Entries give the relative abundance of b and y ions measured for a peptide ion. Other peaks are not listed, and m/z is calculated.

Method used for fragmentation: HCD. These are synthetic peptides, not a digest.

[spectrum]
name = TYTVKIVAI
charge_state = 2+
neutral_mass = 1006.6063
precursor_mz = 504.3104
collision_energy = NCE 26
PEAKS
132.102;37 (y1)
203.139;36 (y2)
265.118;50 (b2)
302.207;2 (y3)
366.166;8 (b3)
372.255;2 (y7^2+)
403.245;2 (b7^2+)
415.292;1 (y4)
438.763;3 (b8^2+)
453.787;2 (y8^2+)
465.234;4 (b4)
543.386;15 (y5)
593.329;2 (b5)
642.455;18 (y6)
706.413;14 (b6)
743.503;100 (y7)
805.482;26 (b7)
876.519;30 (b8)
906.566;3 (y8)

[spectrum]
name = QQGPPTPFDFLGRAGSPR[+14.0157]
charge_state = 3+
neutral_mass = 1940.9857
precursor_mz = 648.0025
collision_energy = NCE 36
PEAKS
189.135;4 (y1)
257.124;7 (b2)
286.187;1 (y2)
314.146;2 (b3)
357.704;2 (y7^2+)
487.780;49 (y9^2+)
501.278;4 (y5)
545.294;8 (y10^2+)
618.828;7 (y11^2+)
667.354;100 (y12^2+)
717.878;16 (y13^2+)
766.404;84 (y14^2+)
814.931;31 (y15^2+)
843.442;72 (y16^2+)
907.471;1 (y17^2+)
974.553;4 (y9)

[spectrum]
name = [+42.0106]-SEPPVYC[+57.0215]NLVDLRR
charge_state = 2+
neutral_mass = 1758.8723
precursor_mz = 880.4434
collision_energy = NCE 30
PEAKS
130.050;2 (b1)
175.119;11 (y1)
356.145;5 (b3)
444.304;24 (y3)
453.198;2 (b4)
552.266;2 (b5)
559.331;3 (y4)
604.814;2 (y9^2+)
702.874;6 (y11^2+)
751.401;100 (y12^2+)
815.922;6 (y13^2+)
1102.487;2 (b9)
1208.620;3 (y9)
1585.768;2 (b13)

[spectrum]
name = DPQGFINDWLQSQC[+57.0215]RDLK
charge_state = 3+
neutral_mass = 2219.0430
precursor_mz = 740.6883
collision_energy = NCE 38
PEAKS
147.113;47 (y1)
213.087;43 (b2)
260.197;60 (y2)
341.146;23 (b3)
375.224;6 (y3)
398.167;28 (b4)
410.211;2 (y6^2+)
453.727;2 (y7^2+)
517.756;7 (y8^2+)
531.325;11 (y4)
545.235;18 (b5)
574.298;9 (y9^2+)
667.338;26 (y10^2+)
691.356;25 (y5)
724.851;9 (y11^2+)
781.873;21 (y12^2+)
819.414;22 (y6)
838.415;12 (y13^2+)
887.389;7 (b8)
906.446;100 (y7)
911.949;4 (y14^2+)
940.460;13 (y15^2+)
1034.505;82 (y8)
1147.589;52 (y9)
1333.668;21 (y10)
1448.695;9 (y11)
1562.738;10 (y12)

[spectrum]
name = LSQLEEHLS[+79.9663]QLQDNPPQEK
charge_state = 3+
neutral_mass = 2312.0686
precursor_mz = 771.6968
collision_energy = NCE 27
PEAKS
147.113;14 (y1)
201.123;22 (b2)
276.155;8 (y2)
299.663;7 (y5^2+)
329.182;22 (b3)
478.228;10 (y8^2+)
501.267;17 (y4)
534.770;7 (y9^2+)
598.320;100 (y5)
712.362;50 (y6)
801.364;19 (b13^2+)
807.370;11 (y13^2+)
827.389;72 (y7)
936.412;17 (y15^2+)
950.494;9 (b8)
955.448;38 (y8)
992.954;36 (y16^2+)
1056.984;19 (y17^2+)
1068.532;9 (y9)
1100.500;42 (y18^2+)
1358.635;11 (b11)

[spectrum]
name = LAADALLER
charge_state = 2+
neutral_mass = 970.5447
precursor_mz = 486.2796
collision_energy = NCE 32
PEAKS
175.119;15 (y1)
185.128;66 (b2)
256.166;6 (b3)
304.162;6 (y2)
371.193;7 (b4)
417.246;18 (y3)
442.230;3 (b5)
530.330;18 (y4)
601.367;48 (y5)
716.394;37 (y6)
787.431;100 (y7)
858.468;44 (y8)

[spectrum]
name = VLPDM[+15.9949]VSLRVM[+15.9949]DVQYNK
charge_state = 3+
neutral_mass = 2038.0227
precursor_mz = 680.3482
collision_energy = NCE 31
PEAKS
147.113;41 (y1)
213.160;59 (b2)
261.156;70 (y2)
424.219;46 (y3)
552.278;22 (y4)
641.335;14 (y10^2+)
651.346;49 (y5)
671.343;11 (b6)
684.851;57 (y11^2+)
734.385;46 (y12^2+)
766.373;11 (y6)
807.903;59 (y13^2+)
808.413;54 (b14^2+)
865.416;89 (y14^2+)
913.408;5 (y7)
913.942;100 (y15^2+)
1012.477;5 (y8)

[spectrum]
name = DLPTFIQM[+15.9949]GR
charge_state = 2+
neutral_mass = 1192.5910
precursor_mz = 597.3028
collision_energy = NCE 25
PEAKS
229.118;4 (b2)
379.176;1 (y3)
483.247;100 (y8^2+)
507.234;6 (y4)
620.318;6 (y5)
767.387;6 (y6)
868.435;4 (y7)
965.487;9 (y8)

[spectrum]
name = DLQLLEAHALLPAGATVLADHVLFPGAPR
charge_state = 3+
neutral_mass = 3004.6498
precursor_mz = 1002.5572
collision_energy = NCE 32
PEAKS
175.119;5 (y1)
229.118;18 (b2)
272.172;12 (y2)
343.209;2 (y3)
357.177;60 (b3)
400.230;5 (y4)
470.261;37 (b4)
496.264;1 (b9^2+)
497.283;100 (y5)
552.806;2 (b10^2+)
554.799;5 (y10^2+)
583.345;14 (b5)
590.317;6 (y11^2+)
609.348;3 (b11^2+)
644.352;41 (y6)
646.859;10 (y12^2+)
657.874;2 (b12^2+)
693.393;2 (b13^2+)
696.393;5 (y13^2+)
712.388;12 (b6)
721.904;4 (b14^2+)
746.917;5 (y14^2+)
757.436;74 (y7)
782.436;3 (y15^2+)
783.425;11 (b7)
807.946;3 (b16^2+)
810.946;5 (y16^2+)
846.465;5 (y17^2+)
856.504;32 (y8)
894.991;51 (y18^2+)
920.484;19 (b8)
951.533;14 (y19^2+)
991.521;28 (b9)
993.563;45 (y9)
1008.075;9 (y20^2+)
1043.594;8 (y21^2+)
1075.584;8 (b21^2+)
1104.605;32 (b10)
1108.590;29 (y10)
1112.124;15 (y22^2+)
1125.118;4 (b22^2+)
1147.642;6 (y23^2+)
1179.627;38 (y11)
1181.660;8 (b23^2+)
1212.163;5 (y24^2+)
1217.689;61 (b11)
1255.194;4 (b24^2+)
1268.705;3 (y25^2+)
1292.711;37 (y12)
1325.247;1 (y26^2+)
1367.750;2 (b27^2+)
1385.779;3 (b13)
1391.779;9 (y13)
1442.800;2 (b14)
1492.827;8 (y14)
1513.837;2 (b15)
1563.864;2 (y15)
1614.885;2 (b16)
1620.886;5 (y16)
1691.923;3 (y17)
1713.953;2 (b17)
1788.976;30 (y18)
1827.037;2 (b18)
1898.075;1 (b19)
1902.060;3 (y19)